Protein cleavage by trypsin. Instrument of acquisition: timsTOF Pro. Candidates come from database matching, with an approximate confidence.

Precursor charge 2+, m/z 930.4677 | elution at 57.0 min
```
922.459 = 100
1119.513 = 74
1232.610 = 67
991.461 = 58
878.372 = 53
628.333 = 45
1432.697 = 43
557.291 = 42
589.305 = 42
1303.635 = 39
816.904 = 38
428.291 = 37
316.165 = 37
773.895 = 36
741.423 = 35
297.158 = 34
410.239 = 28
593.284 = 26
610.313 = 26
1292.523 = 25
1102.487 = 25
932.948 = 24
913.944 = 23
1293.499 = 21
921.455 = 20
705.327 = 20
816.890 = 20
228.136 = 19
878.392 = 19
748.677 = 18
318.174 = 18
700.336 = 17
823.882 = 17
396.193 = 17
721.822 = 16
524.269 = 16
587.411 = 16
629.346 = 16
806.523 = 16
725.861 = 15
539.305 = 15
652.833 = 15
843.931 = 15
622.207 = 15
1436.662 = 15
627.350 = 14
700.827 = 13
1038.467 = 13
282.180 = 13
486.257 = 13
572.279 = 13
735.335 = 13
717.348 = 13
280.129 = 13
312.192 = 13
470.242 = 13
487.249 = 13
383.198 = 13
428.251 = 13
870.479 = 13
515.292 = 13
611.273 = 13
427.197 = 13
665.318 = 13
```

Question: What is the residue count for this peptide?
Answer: 16 amino acid residues.

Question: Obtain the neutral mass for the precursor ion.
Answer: Multiplying (m/z − 1.00728) by 2 gives a neutral mass of 1858.921 Da.

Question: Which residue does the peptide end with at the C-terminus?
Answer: The residue is lysine (K).

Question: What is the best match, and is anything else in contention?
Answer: NLSLEAIQLC(pam)DRDGNK
P(correct): 99%

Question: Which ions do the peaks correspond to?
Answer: 228.136 b2, 297.158 b3-H2O, 318.174 y3, 410.239 b4-H2O, 428.251 b4, 557.291 b5, 572.279 y5-NH3, 589.305 y5, 610.313 b6-H2O, 628.333 b6, 741.423 b7, 816.904 y14^2, 878.372 y7, 921.455 p-H2O^2, 991.461 y8, 1102.487 y9-NH3, 1119.513 y9, 1232.610 y10, 1303.635 y11, 1432.697 y12

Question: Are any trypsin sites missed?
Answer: Missed cleavage count: 1; located after R12.